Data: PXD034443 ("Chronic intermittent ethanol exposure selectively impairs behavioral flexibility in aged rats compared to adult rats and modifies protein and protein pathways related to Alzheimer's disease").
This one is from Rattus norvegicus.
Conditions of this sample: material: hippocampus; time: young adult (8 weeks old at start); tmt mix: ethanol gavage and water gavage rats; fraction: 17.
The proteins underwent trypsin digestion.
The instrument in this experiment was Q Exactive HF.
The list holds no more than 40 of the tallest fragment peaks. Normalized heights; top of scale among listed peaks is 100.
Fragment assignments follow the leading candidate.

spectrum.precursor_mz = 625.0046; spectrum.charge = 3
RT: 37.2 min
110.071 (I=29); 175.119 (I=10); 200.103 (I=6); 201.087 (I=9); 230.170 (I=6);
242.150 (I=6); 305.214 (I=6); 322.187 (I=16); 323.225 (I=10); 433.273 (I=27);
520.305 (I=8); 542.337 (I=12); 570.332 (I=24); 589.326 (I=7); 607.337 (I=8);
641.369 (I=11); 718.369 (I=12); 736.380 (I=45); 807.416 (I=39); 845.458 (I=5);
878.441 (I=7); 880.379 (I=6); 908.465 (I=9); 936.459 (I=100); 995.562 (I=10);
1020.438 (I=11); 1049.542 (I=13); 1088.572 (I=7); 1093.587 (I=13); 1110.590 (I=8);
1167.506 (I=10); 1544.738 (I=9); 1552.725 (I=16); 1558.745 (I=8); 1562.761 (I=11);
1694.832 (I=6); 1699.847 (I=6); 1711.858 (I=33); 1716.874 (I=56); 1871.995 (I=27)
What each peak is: [(175.119, "y1 +R"), (995.562, "y5"), (1110.590, "y6 +D"), (878.441, "b5"), (305.214, "cleaved tag")]
Putative peptide: [+304.2071]-LETDDQEMK[+304.2071]R, probability 0.90
Modified residues: a TMTpro tag on the N-terminus and a TMTpro tag on K9
Elemental formula: C66[13C]14H135N17[15N]4O27S
Calculated monoisotopic mass: 1871.9908 Da
Precursor error: +0.6 ppm
Bonds covered: 3 of 9
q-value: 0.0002
Protein match: Calcium/calmodulin-dependent protein kinase type IV (Camk4, P13234)
Location: 426-435
Species: Rattus norvegicus
Order not shown by the fragments: L1-D4, Q6-K9